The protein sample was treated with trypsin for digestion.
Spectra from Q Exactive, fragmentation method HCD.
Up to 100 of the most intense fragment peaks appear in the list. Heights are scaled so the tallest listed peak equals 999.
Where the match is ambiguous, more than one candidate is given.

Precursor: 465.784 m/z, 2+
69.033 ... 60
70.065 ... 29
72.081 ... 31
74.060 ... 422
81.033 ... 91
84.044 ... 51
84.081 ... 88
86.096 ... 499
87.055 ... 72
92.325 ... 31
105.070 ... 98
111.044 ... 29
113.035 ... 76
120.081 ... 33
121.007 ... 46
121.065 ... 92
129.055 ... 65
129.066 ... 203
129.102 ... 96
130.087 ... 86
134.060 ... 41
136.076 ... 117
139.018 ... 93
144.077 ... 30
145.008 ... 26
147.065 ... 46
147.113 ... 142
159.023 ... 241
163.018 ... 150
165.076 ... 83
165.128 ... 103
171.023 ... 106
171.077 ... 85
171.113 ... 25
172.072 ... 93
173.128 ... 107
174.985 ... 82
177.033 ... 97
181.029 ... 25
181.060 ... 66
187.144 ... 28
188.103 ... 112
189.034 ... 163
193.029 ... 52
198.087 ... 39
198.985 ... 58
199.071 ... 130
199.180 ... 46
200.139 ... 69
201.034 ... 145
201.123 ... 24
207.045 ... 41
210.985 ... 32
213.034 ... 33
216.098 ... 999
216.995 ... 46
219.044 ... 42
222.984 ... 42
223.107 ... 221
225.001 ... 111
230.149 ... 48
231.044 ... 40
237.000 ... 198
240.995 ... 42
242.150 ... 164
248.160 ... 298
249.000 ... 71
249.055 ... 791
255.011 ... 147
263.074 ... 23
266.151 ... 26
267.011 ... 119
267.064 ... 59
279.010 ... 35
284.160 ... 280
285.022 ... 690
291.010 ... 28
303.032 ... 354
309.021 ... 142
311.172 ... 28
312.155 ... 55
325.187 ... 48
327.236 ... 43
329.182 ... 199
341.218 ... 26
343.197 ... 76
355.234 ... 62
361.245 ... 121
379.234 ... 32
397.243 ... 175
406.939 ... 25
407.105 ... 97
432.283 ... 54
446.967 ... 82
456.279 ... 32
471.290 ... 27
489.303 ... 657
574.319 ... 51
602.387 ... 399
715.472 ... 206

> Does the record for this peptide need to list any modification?
Negative.

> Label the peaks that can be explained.
y1: 147.113
y2: 248.160
y3: 361.245
y4: 432.283
y5: 489.303
y6: 602.387
y7: 715.472
b2: 216.098
b3: 329.182
y1-H2O: 129.102
y1-NH3: 130.087
y2-H2O: 230.149
y5-H2O: 471.290
b2-H2O: 198.087
b2-NH3: 199.071
b3-H2O: 311.172
b3-NH3: 312.155
a1: 74.060
a2: 188.103
int LGA: 242.150
int NLL: 341.218
int GALT: 343.197
int LLGA: 355.234
immonium K-NH3: 84.081
immonium L/I: 86.096
immonium N: 87.055

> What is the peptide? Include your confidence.
  TNLLGALTK	secure, 99%

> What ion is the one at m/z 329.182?
You are looking at b3 at m/z 329.182, which corresponds to the first 3 residues (TNL), charge 1+.